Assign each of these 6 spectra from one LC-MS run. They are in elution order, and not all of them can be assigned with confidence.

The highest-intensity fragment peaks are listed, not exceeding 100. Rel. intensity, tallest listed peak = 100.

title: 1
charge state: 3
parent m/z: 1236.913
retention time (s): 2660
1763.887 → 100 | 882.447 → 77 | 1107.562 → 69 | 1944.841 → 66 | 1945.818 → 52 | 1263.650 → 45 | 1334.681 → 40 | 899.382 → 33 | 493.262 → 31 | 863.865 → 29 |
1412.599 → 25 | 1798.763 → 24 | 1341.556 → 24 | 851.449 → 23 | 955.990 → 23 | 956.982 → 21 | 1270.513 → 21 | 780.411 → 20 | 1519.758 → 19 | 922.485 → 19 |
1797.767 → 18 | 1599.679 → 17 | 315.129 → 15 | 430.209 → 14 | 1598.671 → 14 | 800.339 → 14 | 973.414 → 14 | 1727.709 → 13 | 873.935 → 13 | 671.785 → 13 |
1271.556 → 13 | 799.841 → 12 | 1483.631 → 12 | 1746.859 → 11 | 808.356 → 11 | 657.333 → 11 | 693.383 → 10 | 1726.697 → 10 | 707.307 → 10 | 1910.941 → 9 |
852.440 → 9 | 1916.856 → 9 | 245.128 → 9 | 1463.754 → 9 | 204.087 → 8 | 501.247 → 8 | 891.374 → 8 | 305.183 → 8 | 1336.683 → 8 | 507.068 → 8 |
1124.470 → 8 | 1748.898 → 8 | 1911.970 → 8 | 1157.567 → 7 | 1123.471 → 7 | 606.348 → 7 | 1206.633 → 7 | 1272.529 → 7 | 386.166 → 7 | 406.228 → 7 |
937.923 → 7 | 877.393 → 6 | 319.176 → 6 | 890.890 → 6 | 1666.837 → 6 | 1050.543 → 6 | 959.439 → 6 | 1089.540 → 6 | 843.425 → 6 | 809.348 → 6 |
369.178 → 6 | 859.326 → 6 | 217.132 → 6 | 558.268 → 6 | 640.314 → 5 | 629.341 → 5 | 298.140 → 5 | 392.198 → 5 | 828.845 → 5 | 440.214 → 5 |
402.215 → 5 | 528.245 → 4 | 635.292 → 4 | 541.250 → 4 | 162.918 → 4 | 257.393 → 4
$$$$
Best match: APEAAWNHDMFAAADQAFPFGQAGVGQAASSISTGTK as its M+1 isotope
Confidence: 0.99
Calculated monoisotopic mass: 3706.7111 Da
From protein: THO complex subunit 4A (LOC104247393, A0A1U7YR50)
Precursor neutral mass: 3707.717 Da (M+1 peak)
Peak labels:
* 305.18 = y3
* 406.23 = y4
* 493.26 = y5
* 606.35 = y6
* 693.38 = y7
* 780.41 = y8
* 851.45 = y9
* 922.49 = y10
* 1050.54 = y11
* 1107.56 = y12
* 1206.63 = y13
* 1263.65 = y14
* 1334.68 = y15
* 1519.76 = y17
* 1666.84 = y18
* 1763.89 = y19
* 882.45 = y19^2
* 1910.94 = y20
* 955.99 = y20^2
* 298.14 = b3
* 369.18 = b4
* 440.21 = b5
* 877.39 = b8
* 1123.47 = b10
* 1270.51 = b11
* 1341.56 = b12
* 1412.60 = b13
* 1483.63 = b14
* 1598.67 = b15
* 799.84 = b15^2
* 1726.70 = b16
* 863.87 = b16^2
* 1797.77 = b17
* 899.38 = b17^2
* 1944.84 = b18
* 1089.54 = y12-18
* 1746.86 = y19-17
* 873.94 = y19-17^2
* 217.13 = internal-FP-28
* 245.13 = internal-FP
* 315.13 = internal-ADQ
* 386.17 = internal-AADQ
* 392.20 = internal-FPF
* 430.21 = internal-PFGQ
* 501.25 = internal-PFGQA
* 558.27 = internal-PFGQAG
* 800.34 = b15^2 13C
* 1124.47 = b10 13C
* 1599.68 = b15 13C
* 1727.71 = b16 13C
* 1798.76 = b17 13C

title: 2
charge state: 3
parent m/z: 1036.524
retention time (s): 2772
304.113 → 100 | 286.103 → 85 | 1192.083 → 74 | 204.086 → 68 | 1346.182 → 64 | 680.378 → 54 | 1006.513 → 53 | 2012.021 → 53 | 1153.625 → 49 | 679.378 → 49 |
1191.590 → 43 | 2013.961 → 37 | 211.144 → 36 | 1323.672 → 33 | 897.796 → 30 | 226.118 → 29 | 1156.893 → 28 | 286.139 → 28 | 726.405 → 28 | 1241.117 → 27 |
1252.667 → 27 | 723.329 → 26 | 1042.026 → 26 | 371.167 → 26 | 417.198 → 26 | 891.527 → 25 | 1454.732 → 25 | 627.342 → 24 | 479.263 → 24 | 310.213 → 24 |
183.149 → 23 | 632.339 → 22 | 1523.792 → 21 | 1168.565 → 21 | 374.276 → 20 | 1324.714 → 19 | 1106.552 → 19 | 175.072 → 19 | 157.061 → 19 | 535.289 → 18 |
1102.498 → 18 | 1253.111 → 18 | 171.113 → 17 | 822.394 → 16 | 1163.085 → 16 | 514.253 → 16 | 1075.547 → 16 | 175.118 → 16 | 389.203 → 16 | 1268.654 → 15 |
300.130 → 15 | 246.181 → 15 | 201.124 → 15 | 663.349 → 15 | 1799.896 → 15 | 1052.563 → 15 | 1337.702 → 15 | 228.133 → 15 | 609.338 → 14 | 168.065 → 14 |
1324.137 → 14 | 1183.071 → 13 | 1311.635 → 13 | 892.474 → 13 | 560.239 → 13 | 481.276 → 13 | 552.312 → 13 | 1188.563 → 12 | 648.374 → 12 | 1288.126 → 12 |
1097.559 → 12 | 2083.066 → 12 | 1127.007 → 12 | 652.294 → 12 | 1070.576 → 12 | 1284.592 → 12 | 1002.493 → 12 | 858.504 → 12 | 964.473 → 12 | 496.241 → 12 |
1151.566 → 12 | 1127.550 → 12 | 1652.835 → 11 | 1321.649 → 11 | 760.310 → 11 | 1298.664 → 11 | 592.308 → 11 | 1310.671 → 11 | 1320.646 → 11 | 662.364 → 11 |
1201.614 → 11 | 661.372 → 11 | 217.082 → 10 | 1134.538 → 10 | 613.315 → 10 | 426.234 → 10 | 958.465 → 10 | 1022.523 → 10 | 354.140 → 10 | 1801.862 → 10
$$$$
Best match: SSELPLVGNQAPDFEAEAVFDQEFIKVK
Confidence: 0.99
Calculated monoisotopic mass: 3106.5499 Da
Precursor neutral mass: 3106.550 Da
Termini: one end was not made by the enzyme
Peak labels:
* 246.18 = y2
* 374.28 = y3
* 891.53 = y7
* 1153.63 = y9
* 662.36 = y11^2
* 1523.79 = y13
* 1652.84 = y14
* 1799.90 = y15
* 2012.02 = y17
* 1006.51 = y17^2
* 2083.07 = y18
* 1042.03 = y18^2
* 1163.09 = y20^2
* 1191.59 = y21^2
* 1241.12 = y22^2
* 1346.18 = y24^2
* 175.07 = b2
* 304.11 = b3
* 417.20 = b4
* 514.25 = b5
* 627.34 = b6
* 726.41 = b7
* 1097.56 = y19-17^2
* 1183.07 = y21-17^2
* 157.06 = b2-18
* 286.10 = b3-18
* 496.24 = b5-18
* 389.20 = a4
* 300.13 = internal-GNQ
* 310.21 = internal-PLV
* 371.17 = internal-GNQA
* 481.28 = internal-PLVGN
* 560.24 = internal-PDFEA
* 609.34 = internal-PLVGNQ
* 1192.08 = y21^2 13C

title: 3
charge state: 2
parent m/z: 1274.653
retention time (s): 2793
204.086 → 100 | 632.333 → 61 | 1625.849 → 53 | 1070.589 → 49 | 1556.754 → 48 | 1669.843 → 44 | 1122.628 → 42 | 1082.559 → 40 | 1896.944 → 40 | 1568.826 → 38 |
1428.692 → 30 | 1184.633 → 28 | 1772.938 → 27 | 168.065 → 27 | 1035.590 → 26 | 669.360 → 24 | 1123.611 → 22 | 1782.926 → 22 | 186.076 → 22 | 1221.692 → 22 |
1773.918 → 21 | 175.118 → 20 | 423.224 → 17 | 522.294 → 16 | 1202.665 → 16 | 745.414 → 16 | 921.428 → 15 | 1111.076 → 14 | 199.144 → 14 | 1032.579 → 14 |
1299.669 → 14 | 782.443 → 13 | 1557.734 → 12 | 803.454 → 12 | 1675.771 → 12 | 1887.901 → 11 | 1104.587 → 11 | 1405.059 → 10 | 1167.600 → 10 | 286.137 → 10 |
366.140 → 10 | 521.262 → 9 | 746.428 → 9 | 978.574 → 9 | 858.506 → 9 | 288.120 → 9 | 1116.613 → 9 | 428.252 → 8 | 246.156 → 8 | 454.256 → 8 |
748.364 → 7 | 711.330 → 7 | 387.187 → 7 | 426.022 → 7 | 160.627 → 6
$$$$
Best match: VVSEASSNFGPSYVSGPVLFVFEK as its M+2 isotope
Confidence: 0.99
Calculated monoisotopic mass: 2545.2741 Da
Precursor neutral mass: 2547.291 Da (M+2 peak)
Peak labels:
* 423.22 = y3
* 522.29 = y4
* 669.36 = y5
* 782.44 = y6
* 978.57 = y8
* 1035.59 = y9
* 1122.63 = y10
* 1221.69 = y11
* 1568.83 = y14
* 1625.85 = y15
* 1772.94 = y16
* 199.14 = b2
* 921.43 = b9
* 288.12 = internal-SEA
* 387.19 = internal-VSEA

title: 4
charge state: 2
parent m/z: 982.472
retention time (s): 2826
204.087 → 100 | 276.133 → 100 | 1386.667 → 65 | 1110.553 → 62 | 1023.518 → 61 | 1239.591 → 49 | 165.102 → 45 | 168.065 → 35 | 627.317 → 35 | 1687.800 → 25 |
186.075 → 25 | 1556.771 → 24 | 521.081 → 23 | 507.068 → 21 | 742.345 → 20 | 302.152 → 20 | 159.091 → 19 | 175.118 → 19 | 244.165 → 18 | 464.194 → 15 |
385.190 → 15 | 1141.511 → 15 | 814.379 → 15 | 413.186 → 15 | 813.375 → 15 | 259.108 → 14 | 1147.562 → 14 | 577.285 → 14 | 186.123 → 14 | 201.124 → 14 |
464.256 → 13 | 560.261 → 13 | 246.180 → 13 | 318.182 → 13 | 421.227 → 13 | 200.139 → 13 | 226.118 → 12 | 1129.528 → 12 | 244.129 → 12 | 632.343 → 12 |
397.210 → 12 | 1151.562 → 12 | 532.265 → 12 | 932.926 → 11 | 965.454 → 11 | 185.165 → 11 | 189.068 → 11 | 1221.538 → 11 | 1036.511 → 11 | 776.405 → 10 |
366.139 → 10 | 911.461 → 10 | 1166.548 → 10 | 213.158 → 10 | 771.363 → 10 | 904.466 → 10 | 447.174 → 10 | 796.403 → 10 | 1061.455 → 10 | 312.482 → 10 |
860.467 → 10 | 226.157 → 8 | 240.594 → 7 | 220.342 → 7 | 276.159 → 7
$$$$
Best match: FQMGLFESPLADYSMVK as its M+1 isotope
Confidence: 0.99
Calculated monoisotopic mass: 1961.9267 Da
From protein: Beta-glucosidase BoGH3B-like (LOC107774577, A0A1S3YC07)
Precursor neutral mass: 1962.929 Da (M+1 peak)
Peak labels:
* 246.18 = y2
* 464.26 = y4
* 627.32 = y5
* 742.35 = y6
* 813.38 = y7
* 1023.52 = y9
* 1110.55 = y10
* 1239.59 = y11
* 1386.67 = y12
* 1556.77 = y14
* 1687.80 = y15
* 276.13 = b2
* 464.19 = b4
* 577.29 = b5
* 259.11 = b2-17
* 447.17 = b4-17
* 560.26 = b5-17
* 189.07 = internal-MG
* 302.15 = internal-MGL
* 318.18 = internal-GLF
* 397.21 = internal-PLAD
* 814.38 = y7 13C

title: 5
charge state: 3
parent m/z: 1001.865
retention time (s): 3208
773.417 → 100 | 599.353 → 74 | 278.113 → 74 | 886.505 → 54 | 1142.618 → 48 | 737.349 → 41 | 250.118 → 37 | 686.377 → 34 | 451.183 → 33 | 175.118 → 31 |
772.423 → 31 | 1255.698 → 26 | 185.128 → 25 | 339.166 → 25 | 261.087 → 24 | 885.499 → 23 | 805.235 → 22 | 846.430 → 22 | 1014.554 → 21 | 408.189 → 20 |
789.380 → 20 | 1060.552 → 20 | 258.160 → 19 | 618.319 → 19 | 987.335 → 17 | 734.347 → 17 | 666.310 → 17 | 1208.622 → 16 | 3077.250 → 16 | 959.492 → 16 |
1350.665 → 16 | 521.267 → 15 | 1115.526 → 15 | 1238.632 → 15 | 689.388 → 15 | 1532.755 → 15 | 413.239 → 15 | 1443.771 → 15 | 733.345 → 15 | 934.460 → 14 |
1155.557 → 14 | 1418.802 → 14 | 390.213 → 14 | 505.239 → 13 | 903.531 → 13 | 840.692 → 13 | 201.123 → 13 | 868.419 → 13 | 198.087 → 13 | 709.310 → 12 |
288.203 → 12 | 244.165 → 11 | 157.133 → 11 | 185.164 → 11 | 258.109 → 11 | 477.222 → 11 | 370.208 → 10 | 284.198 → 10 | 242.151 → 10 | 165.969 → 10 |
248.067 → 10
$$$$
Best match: ALVEYLTIADQSSAADVIQQLSSPDLVR as its M+1 isotope
Confidence: 0.90
Calculated monoisotopic mass: 3001.5608 Da
Precursor neutral mass: 3002.573 Da (M+1 peak)
Peak labels:
* 175.12 = y1
* 599.35 = y5
* 686.38 = y6
* 773.42 = y7
* 886.51 = y8
* 1014.55 = y9
* 1142.62 = y10
* 1255.70 = y11
* 185.13 = b2
* 284.20 = b3
* 413.24 = b4
* 689.39 = b6
* 903.53 = b8
* 772.42 = b7-18
* 885.50 = b8-18
* 157.13 = a2
* 258.11 = internal-AAD
* 370.21 = internal-IQQ

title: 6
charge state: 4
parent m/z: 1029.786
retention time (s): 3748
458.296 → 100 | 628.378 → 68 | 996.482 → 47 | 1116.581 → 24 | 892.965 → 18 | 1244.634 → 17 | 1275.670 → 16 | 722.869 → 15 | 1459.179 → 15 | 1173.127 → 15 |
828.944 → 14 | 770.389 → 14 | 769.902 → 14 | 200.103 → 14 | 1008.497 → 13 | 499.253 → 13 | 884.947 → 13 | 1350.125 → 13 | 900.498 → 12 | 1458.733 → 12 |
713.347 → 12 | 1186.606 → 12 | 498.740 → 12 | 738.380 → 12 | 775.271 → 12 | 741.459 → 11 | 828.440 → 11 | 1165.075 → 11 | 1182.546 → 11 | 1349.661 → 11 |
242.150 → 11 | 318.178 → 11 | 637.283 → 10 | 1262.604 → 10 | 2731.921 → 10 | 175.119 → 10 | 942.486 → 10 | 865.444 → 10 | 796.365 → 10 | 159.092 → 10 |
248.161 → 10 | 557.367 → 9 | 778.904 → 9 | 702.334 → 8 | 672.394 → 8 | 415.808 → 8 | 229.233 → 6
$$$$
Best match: AQEAVVGARPFSETLVEVLYNINEQLQTDDIDVPLTK as its M+1 isotope
Confidence: 0.80
Precursor neutral mass: 4115.115 Da (M+1 peak)
Peak labels:
* 248.16 = y2
* 458.30 = y4
* 557.37 = y5
* 672.39 = y6
* 900.50 = y8
* 1116.58 = y10
* 1244.63 = y11
* 200.10 = b2
* 499.25 = b5
* 778.90 = b15^2
* 828.44 = b16^2
* 892.97 = b17^2
* 942.49 = b18^2
* 865.44 = b9-17
* 713.35 = b14-18^2
* 769.90 = b15-18^2
* 770.39 = b15-17^2
* 242.15 = internal-QL
* 828.94 = b16^2 13C

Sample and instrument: Sample organism: Nicotiana benthamiana. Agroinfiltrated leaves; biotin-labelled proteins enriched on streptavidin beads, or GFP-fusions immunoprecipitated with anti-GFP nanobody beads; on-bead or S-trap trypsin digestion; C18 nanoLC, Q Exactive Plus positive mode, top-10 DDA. Conditions of this sample: material: leaf. The protease here was trypsin. How were the ions fragmented? By HCD.